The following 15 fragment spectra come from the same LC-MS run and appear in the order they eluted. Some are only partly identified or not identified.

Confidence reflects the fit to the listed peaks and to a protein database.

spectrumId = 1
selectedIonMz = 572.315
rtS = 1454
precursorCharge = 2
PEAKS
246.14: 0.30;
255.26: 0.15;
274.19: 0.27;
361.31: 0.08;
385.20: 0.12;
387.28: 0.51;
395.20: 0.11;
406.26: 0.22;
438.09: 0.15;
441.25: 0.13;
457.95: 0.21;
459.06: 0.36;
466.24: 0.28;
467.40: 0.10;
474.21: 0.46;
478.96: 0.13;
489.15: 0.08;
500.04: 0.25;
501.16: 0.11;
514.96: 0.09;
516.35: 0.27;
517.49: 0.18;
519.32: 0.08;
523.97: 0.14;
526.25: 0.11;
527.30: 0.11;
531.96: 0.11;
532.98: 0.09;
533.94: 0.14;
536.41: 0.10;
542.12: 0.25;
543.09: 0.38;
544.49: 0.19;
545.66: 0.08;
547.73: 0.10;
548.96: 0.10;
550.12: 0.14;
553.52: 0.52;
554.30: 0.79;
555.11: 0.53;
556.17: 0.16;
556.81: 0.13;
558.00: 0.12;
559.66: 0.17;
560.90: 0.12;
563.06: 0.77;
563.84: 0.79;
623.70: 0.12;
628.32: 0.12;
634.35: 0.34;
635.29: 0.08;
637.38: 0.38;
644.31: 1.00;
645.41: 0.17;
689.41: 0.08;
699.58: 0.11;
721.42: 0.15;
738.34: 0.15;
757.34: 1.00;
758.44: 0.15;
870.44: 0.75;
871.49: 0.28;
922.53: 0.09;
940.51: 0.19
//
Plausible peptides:
1. C[+71.0371]VLLAGGPGTGK	0.75
Annotation: 246.14 is a2 | 274.19 is b2 | 387.28 is b3 | 441.25 is y5-18 | 459.06 is y5 | 516.35 is y6 | 563.06 is parent-18(2+) | 628.32 is b6 | 644.31 is y8 | 645.41 is y8 isotope | 757.34 is y9 | 758.44 is y9 isotope | 870.44 is y10 | 871.49 is y10 isotope | 922.53 is b10-18 | 940.51 is b10

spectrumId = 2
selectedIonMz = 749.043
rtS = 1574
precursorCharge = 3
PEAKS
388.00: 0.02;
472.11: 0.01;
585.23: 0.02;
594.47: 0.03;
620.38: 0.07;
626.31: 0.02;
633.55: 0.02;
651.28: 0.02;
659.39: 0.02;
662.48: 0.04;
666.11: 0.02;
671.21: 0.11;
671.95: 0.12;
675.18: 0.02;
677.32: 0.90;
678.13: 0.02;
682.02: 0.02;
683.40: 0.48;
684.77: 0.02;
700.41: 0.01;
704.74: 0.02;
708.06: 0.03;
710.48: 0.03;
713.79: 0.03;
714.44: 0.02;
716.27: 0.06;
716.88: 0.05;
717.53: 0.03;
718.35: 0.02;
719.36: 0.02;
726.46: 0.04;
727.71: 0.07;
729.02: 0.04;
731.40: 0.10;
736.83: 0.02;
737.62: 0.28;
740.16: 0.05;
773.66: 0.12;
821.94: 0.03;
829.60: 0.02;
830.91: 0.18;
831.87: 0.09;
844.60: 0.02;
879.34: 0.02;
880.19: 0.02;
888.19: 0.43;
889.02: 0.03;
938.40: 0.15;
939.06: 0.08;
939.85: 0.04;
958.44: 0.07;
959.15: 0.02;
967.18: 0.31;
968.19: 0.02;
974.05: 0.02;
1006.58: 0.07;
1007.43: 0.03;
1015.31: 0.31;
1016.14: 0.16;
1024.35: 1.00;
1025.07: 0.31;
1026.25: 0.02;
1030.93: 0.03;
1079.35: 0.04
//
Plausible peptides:
1. VVNGTNN[+0.9840]GDSVTLEVEQAGGKR	0.80
Annotation: 594.47 is y11(2+) | 683.40 is y20(3+) or b7-17 | 773.66 is y15(2+) | 830.91 is y16(2+) | 888.19 is y17(2+) | 938.40 is y18(2+) | 967.18 is y19(2+) | 1024.35 is y20(2+)

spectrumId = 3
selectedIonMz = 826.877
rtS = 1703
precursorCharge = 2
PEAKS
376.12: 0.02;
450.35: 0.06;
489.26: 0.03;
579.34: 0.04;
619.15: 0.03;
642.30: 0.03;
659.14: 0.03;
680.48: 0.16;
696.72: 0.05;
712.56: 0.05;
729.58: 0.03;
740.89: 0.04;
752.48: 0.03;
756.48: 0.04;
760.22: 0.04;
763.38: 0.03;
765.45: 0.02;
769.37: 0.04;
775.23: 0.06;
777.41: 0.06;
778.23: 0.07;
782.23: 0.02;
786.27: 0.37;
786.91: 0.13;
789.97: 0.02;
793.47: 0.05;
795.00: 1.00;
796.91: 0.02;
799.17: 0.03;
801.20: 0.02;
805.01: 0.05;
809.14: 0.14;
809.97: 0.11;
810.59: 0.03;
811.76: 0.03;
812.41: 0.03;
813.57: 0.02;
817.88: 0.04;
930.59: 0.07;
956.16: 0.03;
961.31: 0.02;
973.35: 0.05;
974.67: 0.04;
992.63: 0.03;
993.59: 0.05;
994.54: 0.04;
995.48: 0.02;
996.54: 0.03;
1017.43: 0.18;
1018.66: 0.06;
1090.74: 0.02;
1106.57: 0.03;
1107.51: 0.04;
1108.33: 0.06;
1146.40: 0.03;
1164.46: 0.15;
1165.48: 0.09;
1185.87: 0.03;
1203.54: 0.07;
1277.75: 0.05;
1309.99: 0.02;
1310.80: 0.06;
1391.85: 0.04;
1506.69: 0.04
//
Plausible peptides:
1. NM[+15.9949]NLFSHITEC[+71.0371]EK	0.75
Annotation: 376.12 is b3 | 450.35 is y3 | 489.26 is b4 | 579.34 is y4 | 680.48 is y5 | 793.47 is y6 | 930.59 is y7 | 1017.43 is y8 | 1164.46 is y9 | 1165.48 is y9 isotope | 1203.54 is b10 | 1277.75 is y10 | 1391.85 is y11 | 1506.69 is b12

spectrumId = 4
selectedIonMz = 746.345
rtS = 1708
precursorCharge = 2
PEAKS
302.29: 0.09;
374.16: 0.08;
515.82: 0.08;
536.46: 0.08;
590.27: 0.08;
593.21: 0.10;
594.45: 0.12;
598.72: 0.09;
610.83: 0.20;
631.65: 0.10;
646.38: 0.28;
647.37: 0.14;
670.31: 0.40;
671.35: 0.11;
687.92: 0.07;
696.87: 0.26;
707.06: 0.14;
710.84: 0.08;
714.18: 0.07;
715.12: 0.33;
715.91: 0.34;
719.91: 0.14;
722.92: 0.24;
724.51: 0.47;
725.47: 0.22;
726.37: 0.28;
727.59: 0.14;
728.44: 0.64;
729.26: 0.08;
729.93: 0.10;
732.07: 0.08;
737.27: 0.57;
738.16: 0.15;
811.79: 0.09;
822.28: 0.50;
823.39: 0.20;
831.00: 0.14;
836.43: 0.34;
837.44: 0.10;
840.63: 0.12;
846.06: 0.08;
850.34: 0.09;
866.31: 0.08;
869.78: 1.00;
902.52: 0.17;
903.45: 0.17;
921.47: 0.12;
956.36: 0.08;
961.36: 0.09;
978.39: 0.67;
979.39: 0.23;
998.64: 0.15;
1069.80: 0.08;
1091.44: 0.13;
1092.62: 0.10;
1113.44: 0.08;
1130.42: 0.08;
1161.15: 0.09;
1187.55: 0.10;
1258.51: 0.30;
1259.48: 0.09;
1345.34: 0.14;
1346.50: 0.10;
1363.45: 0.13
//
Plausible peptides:
1. VTAELGGGDSMFASK + a sodium ion in place of a proton (+21.982 Da) (site open)	0.90
Annotation: 536.46 is b5 | 593.21 is b6 | 610.83 is y12(2+) | 646.38 is y13(2+) | 670.31 is y6 | 671.35 is y6 isotope | 687.92 is y14-18(2+) | 696.87 is y14(2+) | 737.27 is parent-18(2+) | 822.28 is b9 | 823.39 is b9 isotope | 956.36 is y10 | 1187.55 is b12 | 1258.51 is b13 | 1259.48 is b13 isotope

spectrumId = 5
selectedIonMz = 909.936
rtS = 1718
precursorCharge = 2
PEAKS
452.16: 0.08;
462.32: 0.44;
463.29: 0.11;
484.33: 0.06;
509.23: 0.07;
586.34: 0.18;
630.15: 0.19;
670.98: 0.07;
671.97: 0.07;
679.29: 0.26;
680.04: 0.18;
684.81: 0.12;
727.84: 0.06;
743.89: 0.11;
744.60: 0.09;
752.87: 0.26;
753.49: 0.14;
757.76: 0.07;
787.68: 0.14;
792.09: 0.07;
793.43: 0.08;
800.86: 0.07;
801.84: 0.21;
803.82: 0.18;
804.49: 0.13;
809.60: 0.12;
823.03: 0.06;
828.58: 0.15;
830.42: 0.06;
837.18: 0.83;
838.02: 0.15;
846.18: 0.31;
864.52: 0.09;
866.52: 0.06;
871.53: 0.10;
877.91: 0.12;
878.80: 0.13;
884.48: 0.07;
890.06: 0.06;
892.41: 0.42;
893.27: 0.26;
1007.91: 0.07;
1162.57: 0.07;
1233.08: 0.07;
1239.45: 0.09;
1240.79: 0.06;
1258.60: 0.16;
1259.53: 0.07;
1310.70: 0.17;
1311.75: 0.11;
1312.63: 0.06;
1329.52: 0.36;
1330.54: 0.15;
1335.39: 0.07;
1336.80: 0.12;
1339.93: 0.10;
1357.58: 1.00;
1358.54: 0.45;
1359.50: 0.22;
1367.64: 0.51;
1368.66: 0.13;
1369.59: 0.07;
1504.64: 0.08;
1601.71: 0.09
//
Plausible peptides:
1. SNIHGPNEC[+57.0215]LNVPFAK, carrying a sodium ion in place of a proton (+21.982 Da) at an undetermined site	0.90
Annotation: 452.16 is b4 | 462.32 is y4 | 463.29 is y4 isotope | 509.23 is b5 | 679.29 is b12(2+) | 727.84 is b13(2+) | 743.89 is y13-18(2+) | 752.87 is y13(2+) | 809.60 is y14(2+) | 837.18 is b15(2+) | 866.52 is y15(2+) | 871.53 is b8 | 1258.60 is b11 | 1259.53 is b11 isotope | 1310.70 is y11 | 1311.75 is y11 isotope | 1357.58 is b12 | 1358.54 is b12 isotope | 1367.64 is y12 | 1368.66 is y12 isotope | 1504.64 is y13 | 1601.71 is b14

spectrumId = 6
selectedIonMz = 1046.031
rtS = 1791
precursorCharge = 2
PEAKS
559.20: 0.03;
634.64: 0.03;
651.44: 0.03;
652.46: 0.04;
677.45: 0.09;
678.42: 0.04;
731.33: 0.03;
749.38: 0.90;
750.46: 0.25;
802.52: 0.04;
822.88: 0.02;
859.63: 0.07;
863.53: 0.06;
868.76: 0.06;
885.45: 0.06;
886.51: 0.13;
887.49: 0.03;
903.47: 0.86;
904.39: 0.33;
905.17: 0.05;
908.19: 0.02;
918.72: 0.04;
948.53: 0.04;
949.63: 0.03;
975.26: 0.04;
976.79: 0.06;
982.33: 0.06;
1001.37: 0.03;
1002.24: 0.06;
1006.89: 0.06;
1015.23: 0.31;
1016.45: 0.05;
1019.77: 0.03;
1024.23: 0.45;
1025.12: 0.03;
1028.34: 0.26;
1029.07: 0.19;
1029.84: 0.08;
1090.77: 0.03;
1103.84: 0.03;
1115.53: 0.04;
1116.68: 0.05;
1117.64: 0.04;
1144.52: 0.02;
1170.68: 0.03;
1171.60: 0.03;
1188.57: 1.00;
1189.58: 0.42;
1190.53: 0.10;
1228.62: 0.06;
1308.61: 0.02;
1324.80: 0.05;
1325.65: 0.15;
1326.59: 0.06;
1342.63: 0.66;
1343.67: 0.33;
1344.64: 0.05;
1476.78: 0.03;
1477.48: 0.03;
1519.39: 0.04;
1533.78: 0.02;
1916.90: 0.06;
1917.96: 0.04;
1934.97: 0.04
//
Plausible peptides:
1. AALTVVGDNLPDTATAGNVNR plus a sodium ion in place of a proton (+21.982 Da), site not determined	0.90
Annotation: 559.20 is y5 | 749.38 is b8 | 750.46 is b8 isotope | 802.52 is y8 | 863.53 is b9 | 885.45 is y9-18 | 886.51 is y9-17 | 887.49 is y9-17 isotope | 903.47 is y9 | 904.39 is y9 isotope | 948.53 is a10 | 1115.53 is y11 | 1170.68 is b12-18 | 1171.60 is b12-17 | 1188.57 is b12 | 1189.58 is b12 isotope | 1228.62 is y12 | 1324.80 is y13-18 | 1325.65 is y13-17 | 1326.59 is y13-17 isotope | 1342.63 is y13 | 1343.67 is y13 isotope | 1916.90 is b20 | 1917.96 is b20 isotope

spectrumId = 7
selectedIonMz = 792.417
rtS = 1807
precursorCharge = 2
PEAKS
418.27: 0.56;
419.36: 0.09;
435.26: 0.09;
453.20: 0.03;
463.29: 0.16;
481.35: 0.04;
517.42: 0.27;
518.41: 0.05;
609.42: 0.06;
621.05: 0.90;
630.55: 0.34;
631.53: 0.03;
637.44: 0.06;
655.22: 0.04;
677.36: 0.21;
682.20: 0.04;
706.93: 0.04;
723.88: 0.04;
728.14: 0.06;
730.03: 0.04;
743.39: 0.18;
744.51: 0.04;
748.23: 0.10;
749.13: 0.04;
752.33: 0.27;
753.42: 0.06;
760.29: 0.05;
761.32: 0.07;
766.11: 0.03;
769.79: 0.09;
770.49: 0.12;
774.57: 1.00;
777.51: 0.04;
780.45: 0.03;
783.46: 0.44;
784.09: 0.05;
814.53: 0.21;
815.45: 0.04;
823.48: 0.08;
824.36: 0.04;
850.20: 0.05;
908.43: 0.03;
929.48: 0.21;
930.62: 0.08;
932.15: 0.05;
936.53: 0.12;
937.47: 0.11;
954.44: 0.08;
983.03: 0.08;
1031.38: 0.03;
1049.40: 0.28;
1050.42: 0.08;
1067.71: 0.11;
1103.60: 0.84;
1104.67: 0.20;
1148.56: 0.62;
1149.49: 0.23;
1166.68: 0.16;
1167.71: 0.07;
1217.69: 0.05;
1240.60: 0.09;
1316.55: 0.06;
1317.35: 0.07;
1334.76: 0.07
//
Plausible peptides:
1. ETLHC[+71.0371]DALLVSVGR	0.90
Calculated mass: 1582.8137 Da | Share of listed intensity explained: 71% | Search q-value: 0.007
Annotation: 418.27 is y4 | 419.36 is y4 isotope | 453.20 is a4 | 463.29 is b4-18 | 481.35 is b4 | 517.42 is y5 | 518.41 is y5 isotope | 621.05 is y11(2+) | 630.55 is y6 | 631.53 is y6 isotope | 637.44 is b5-18 | 655.22 is b5 | 728.14 is y13(2+) | 743.39 is y7 | 744.51 is y7 isotope | 752.33 is b6-18 | 753.42 is b6-18 isotope | 770.49 is b6 | 783.46 is parent-18(2+) | 814.53 is y8 | 815.45 is y8 isotope | 823.48 is b7-18 | 824.36 is b7-18 isotope | 929.48 is y9 | 930.62 is y9 isotope | 936.53 is b8-18 | 954.44 is b8 | 1067.71 is b9 | 1103.60 is y10 | 1104.67 is y10 isotope | 1148.56 is b10-18 | 1149.49 is b10-18 isotope | 1166.68 is b10 | 1167.71 is b10 isotope | 1240.60 is y11 | 1334.76 is b12-18

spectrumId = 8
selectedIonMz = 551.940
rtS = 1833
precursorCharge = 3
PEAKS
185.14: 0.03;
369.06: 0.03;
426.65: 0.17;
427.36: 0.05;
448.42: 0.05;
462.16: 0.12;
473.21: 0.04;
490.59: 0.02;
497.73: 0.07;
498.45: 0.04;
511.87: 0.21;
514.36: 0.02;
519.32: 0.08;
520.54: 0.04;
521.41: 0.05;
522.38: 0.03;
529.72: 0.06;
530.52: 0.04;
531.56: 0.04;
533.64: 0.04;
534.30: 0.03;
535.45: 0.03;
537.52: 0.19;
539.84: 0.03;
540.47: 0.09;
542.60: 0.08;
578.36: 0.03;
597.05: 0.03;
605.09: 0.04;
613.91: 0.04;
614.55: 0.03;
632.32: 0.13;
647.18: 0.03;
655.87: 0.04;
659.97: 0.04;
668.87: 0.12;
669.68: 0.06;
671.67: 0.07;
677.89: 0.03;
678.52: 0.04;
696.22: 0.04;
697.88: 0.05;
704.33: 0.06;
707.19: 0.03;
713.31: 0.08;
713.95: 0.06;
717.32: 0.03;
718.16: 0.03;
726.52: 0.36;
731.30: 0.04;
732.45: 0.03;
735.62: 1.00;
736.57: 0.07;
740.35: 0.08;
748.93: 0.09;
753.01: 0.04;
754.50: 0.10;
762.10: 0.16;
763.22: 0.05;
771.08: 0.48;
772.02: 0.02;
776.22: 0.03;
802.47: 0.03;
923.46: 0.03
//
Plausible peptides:
1. LADQAAEDAVLTTGIK plus a calcium ion in place of two protons (+37.947 Da), site not determined	0.90
Annotation: 185.14 is b2 | 426.65 is b8(2+) | 462.16 is b9(2+) | 511.87 is b10(2+) | 519.32 is y5 | 578.36 is y11(2+) | 613.91 is y12(2+) | 632.32 is y6 | 668.87 is y13-18(2+) | 677.89 is y13(2+) | 726.52 is y14-18(2+) | 735.62 is y14(2+) | 754.50 is b15(2+) | 762.10 is y15-18(2+) | 771.08 is y15(2+) | 802.47 is y8 | 923.46 is b9

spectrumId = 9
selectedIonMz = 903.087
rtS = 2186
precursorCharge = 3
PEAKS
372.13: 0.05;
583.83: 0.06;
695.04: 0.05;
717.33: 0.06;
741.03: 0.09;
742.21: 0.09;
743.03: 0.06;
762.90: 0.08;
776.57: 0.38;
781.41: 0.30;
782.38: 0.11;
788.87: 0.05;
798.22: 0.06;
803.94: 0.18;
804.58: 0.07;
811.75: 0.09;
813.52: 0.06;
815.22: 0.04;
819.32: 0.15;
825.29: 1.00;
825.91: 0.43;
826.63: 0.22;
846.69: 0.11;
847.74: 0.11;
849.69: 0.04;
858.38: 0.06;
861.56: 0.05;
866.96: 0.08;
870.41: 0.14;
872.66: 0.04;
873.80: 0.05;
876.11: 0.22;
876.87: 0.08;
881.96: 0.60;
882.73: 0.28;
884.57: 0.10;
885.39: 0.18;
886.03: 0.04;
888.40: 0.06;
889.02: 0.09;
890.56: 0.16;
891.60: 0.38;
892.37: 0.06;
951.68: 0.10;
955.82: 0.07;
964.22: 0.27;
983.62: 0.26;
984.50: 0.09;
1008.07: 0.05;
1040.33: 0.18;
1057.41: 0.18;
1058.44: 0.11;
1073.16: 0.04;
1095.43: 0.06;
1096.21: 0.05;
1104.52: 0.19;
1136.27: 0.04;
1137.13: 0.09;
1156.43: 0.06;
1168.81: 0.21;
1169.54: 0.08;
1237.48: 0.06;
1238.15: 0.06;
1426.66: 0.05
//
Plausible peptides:
1. AYHEQLSVSEISNAVFEPASM[+15.9949]MTK with a sodium ion in place of a proton (+21.982 Da); the site is not settled	0.45
2. AYHEQLSVSEISNAVFEPASMM[+15.9949]TK + a sodium ion in place of a proton (+21.982 Da) (site open)	0.40
Annotation under the best match: 372.13 is b3 | 583.83 is b10(2+) | 741.03 is b13(2+) | 742.21 is b6 | 776.57 is b14(2+) | 781.41 is y7 | 782.38 is y7 isotope | 825.29 is y22(3+) | 825.91 is b15(2+) | 846.69 is y15(2+) | 890.56 is y16(2+) or b16-18(2+) | 964.22 is b17(2+) | 983.62 is y18(2+) | 1040.33 is y19(2+) or y9-17 | 1057.41 is y9 | 1058.44 is y9 isotope | 1104.52 is y20(2+) | 1168.81 is y21(2+)

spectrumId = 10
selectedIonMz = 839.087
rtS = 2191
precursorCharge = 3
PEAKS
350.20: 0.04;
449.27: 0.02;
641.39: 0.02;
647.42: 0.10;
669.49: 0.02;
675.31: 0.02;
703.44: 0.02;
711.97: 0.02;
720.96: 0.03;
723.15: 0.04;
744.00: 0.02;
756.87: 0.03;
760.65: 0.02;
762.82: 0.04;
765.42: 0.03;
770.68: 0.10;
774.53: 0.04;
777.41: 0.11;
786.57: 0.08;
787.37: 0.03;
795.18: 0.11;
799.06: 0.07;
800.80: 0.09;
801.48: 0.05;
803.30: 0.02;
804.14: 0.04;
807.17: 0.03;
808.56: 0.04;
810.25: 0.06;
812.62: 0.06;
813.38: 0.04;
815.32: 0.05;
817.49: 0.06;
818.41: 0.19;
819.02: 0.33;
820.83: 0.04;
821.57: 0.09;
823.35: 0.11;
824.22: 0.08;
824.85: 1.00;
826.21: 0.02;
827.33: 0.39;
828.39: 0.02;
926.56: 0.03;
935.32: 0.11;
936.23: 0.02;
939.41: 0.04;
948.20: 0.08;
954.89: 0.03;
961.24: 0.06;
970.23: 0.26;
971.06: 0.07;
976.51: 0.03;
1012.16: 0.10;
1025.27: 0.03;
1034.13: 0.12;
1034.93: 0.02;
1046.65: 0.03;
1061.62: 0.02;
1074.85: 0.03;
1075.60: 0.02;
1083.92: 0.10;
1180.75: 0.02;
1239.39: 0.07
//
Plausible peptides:
1. DAYVKPLQEASSIVLTDGASTGVR with a calcium ion in place of two protons (+37.947 Da); the site is not settled	0.40
Annotation: 350.20 is b3 | 449.27 is b4 | 647.42 is y7 | 720.96 is b13(2+) | 770.68 is b14(2+) | 777.41 is y22(3+) | 800.80 is y16(2+) or y23(3+) | 818.41 is b15-17(2+) or b15-18(2+) | 827.33 is b15(2+) | 935.32 is b17(2+) | 970.23 is y19(2+) | 976.51 is y10 | 1075.60 is y11 | 1083.92 is y21(2+) or b21-18(2+)

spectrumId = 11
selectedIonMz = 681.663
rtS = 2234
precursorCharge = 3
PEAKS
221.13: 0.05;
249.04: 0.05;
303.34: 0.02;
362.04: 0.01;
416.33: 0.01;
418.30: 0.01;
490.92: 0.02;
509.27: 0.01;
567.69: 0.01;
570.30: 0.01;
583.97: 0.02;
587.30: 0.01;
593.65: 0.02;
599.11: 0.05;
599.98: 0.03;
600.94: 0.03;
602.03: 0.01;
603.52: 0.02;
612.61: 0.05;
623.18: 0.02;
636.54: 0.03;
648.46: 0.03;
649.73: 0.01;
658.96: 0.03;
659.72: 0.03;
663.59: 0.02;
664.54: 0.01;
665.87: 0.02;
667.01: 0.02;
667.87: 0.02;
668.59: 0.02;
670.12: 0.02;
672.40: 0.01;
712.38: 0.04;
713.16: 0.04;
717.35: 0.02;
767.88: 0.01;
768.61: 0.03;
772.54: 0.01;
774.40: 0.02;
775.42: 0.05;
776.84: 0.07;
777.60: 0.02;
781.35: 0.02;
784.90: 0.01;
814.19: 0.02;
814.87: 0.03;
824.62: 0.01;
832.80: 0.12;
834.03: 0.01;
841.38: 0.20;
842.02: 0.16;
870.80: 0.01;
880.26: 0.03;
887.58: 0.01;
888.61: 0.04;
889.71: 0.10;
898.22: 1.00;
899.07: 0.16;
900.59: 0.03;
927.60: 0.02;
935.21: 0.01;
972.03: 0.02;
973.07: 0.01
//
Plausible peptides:
1. TFIEEAEGSVGELNELQR plus a sodium ion in place of a proton (+21.982 Da), site not determined	0.90
Annotation: 249.04 is b2 | 658.96 is y5 | 665.87 is y12(2+) | 776.84 is y14(2+) | 832.80 is y15-17(2+) or y15-18(2+) | 841.38 is y15(2+) | 842.02 is b7 | 889.71 is y16-17(2+) | 898.22 is y16(2+)

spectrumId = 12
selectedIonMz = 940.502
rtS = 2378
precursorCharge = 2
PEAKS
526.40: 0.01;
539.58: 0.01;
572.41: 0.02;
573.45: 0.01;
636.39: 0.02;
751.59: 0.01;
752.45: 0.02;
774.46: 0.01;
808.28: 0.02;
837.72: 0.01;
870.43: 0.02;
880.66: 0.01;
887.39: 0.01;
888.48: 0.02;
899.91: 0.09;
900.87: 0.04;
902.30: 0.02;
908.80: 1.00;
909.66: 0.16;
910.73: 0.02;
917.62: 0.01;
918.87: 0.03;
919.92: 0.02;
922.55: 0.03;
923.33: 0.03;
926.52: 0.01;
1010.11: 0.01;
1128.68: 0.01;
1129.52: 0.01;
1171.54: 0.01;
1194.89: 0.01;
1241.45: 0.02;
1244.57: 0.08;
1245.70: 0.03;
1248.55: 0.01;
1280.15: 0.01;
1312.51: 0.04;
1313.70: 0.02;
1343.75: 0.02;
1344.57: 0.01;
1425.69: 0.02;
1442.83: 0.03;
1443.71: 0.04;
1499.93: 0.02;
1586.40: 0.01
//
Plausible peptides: not identified

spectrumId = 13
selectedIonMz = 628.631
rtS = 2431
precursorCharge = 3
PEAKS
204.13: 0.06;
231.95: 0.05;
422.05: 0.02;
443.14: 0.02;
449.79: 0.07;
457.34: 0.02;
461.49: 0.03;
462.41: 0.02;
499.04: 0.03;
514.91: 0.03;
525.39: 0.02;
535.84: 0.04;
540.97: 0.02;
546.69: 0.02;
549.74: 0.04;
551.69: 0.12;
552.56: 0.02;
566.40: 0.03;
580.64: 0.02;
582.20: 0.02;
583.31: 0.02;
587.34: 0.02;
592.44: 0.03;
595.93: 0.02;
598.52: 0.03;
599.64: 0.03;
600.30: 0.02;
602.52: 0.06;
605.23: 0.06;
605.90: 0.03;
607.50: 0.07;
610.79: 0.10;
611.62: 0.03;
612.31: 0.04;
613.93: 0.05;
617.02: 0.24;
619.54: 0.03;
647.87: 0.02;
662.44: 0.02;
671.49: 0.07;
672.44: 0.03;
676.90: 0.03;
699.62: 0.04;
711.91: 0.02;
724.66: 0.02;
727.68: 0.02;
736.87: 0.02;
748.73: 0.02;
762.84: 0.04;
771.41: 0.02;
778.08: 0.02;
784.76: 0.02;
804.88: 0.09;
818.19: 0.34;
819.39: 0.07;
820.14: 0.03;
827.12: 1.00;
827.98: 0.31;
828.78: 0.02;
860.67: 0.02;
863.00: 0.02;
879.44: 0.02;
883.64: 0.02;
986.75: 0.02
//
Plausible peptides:
1. C[+57.0215]APTLDSDVTDALVGALK with a calcium ion in place of two protons (+37.947 Da); the site is not settled	0.40
Annotation: 204.13 is a2 | 231.95 is b2 | 549.74 is b10(2+) | 613.93 is y12(2+) | 818.19 is y16-18(2+) | 827.12 is y16(2+)

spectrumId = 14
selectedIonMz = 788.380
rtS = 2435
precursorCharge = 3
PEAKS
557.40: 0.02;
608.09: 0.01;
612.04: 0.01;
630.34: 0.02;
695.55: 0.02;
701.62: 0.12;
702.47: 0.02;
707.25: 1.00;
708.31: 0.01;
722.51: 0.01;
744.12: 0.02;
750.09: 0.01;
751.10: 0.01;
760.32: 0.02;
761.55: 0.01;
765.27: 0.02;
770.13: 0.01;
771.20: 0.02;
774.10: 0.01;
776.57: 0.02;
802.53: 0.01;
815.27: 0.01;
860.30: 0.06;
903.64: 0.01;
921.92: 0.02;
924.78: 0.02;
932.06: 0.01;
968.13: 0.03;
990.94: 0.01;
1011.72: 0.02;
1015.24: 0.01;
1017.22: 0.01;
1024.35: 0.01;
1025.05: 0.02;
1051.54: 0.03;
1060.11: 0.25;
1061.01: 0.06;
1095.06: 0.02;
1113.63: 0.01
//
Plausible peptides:
1. DEPSSENPVSVSPLLC[+57.0215]ELAAAR, carrying a sodium ion in place of a proton (+21.982 Da) at an undetermined site	0.40
Annotation: 557.40 is y10(2+) | 860.30 is b8-18 | 924.78 is y17(2+) | 968.13 is y18(2+) | 1060.11 is y20(2+) | 1095.06 is b21(2+)

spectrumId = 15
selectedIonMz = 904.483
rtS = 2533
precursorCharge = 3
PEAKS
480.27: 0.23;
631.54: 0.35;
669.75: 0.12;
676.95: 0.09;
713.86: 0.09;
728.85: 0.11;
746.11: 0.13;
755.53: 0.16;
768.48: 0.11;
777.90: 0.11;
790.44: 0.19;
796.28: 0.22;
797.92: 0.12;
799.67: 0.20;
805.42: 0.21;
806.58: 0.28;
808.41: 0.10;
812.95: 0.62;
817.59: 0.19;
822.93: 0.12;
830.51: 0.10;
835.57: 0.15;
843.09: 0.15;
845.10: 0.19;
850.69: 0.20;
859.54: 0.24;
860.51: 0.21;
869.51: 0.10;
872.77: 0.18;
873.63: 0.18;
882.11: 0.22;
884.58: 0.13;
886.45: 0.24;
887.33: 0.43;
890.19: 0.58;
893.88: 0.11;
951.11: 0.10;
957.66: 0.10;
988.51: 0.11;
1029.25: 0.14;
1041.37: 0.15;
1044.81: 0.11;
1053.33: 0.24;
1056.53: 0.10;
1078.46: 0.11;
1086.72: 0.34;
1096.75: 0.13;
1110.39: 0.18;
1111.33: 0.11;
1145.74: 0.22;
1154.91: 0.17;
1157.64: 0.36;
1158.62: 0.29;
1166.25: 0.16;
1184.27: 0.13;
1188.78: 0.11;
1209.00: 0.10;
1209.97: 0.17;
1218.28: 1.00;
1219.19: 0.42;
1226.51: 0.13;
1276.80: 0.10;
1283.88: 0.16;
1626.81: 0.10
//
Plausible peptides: no reliable match

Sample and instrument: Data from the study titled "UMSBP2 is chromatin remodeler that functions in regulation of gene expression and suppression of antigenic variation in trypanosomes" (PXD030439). The sample analysed here came from Trypanosoma brucei. Cell lysate passed over TbUMSBP2 affinity column; high-salt eluates separated by SDS-PAGE, bands excised and trypsin-digested; peptides analysed by LC-MS/MS on LTQ Orbitrap. Sample conditions: material: cell lysate; treatment: affinity pull-down with TbUMSBP2 bait; extract: high-salt eluate, SDS-PAGE gel band, tryptic digest. Protein digestion was performed with trypsin. Acquisition details: instrument LTQ Orbitrap, fragmentation CID. MS2 resolution: low (0.5 m/z tolerance).